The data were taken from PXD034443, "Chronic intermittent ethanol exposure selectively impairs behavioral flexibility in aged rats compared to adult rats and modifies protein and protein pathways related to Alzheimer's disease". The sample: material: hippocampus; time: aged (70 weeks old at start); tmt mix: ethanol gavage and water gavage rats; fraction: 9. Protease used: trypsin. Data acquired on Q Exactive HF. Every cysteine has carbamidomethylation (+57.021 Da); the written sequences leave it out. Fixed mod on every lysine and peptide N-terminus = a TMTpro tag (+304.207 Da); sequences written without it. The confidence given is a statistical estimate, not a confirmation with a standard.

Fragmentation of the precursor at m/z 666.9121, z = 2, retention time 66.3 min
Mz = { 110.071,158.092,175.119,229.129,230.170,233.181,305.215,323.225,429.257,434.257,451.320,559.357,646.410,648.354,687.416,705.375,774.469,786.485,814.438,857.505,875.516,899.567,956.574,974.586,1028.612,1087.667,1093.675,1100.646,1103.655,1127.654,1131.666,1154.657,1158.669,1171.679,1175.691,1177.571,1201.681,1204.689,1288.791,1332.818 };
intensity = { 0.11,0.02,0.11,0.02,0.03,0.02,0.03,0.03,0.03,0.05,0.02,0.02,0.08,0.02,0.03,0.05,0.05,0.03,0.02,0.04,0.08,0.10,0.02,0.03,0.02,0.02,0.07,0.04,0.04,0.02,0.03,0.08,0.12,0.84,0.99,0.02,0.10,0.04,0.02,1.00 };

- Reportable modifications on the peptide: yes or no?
  Modifications to report: none.

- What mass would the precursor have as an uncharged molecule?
  Using (m/z − 1.00728) × 2, the mass is 1331.810 Da.

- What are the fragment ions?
  - 175.119: y1 +R
- 559.357: y5
- 687.416: y6 +Q
- 786.485: y7 +V
- 899.567: y8 +L
- 434.257: b1 +E
- 646.410: b3 +LV
- 774.469: b4 +Q
- 875.516: b5 +T
- 974.586: b6 +V
- 1087.667: b7 +L
- 158.092: y1-NH3
- 229.129: y2-NH3
- 857.505: b5-H2O
- 956.574: b6-H2O
- 1332.818: precursor
- 305.215: cleaved tag

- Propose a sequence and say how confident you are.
  1) ELVQTVLAR (99%)

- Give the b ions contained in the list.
  b1, b3, b4, b5, b6 and b7.

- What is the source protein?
  AP complex subunit sigma (Ap1s2, A0A8I5ZVG9), residues 33 to 41.